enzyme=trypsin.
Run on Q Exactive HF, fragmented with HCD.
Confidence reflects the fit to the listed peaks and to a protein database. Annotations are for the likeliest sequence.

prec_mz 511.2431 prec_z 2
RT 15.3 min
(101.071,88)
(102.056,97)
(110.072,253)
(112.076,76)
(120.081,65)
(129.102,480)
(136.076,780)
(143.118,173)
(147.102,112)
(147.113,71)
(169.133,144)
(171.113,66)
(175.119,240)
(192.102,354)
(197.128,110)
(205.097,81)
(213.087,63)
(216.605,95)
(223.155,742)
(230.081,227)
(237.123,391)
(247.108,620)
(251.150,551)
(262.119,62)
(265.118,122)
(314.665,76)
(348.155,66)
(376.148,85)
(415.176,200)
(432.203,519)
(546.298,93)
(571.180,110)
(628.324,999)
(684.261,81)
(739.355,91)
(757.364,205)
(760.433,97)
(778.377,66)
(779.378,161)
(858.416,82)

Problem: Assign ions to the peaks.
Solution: [(175.12, "y1"), (432.20, "y3"), (628.32, "y5"), (314.67, "y5++"), (757.36, "y6"), (858.42, "y7"), (265.12, "b2"), (415.18, "y3-NH3"), (739.36, "y6-H2O"), (247.11, "b2-H2O"), (376.15, "b3-H2O"), (237.12, "a2"), (169.13, "internal PV-CO"), (197.13, "internal PV"), (102.06, "E immonium"), (136.08, "Y immonium")]

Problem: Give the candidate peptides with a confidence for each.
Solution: YTEPVPC[+57.0215]R [99%]

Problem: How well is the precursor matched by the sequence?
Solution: theoretical_mz=511.2422; error=+1.7 ppm.

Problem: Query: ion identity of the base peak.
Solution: m/z 628.324: y5, the last 5 residues (PVPCR), charge 1+.

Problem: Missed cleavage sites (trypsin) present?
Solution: No site was missed.